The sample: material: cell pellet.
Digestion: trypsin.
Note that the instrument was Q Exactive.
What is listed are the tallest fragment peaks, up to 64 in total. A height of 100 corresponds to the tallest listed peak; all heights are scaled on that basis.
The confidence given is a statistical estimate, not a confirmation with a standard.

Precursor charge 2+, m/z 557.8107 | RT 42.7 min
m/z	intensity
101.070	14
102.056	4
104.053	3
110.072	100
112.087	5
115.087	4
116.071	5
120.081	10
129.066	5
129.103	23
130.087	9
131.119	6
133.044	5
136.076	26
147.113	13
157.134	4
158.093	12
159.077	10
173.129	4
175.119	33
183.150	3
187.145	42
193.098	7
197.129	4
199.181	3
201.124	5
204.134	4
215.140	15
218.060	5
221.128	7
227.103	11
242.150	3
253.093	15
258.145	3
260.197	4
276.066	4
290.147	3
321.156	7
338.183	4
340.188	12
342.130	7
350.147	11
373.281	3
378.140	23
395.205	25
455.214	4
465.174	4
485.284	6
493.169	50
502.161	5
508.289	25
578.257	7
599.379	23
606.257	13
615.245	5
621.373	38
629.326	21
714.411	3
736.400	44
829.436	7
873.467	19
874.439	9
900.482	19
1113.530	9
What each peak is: 175.119 (y1+); 290.147 (y2+); 629.326 (y5+); 829.436 (y7+); 900.482 (y8+); 215.140 (b2+); 158.093 (y1-NH3+); 197.129 (b2-H2O+); 187.145 (a2+); 102.056 (imm(E)); 112.087 (imm(R-NH3))
Call: TIASIPLEDR (confidence 0.99)
PTMs: none; Formula: C48H83N13O17; Mass error: +3.5 ppm; Share of listed intensity explained: 20%; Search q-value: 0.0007; From protein: Uncharacterized protein (HMPREF9195_01959, A0AA87NQQ5); Residues: 130-139
Probable second peptide in the scan: GALC(+57.02)DPEILK (2+, m/z 558.29): 129.066 (b2+); 147.113 (y1+); 242.150 (b3+); 260.197 (y2+); 373.281 (y3+); 599.379 (y5+); 874.439 (y7+)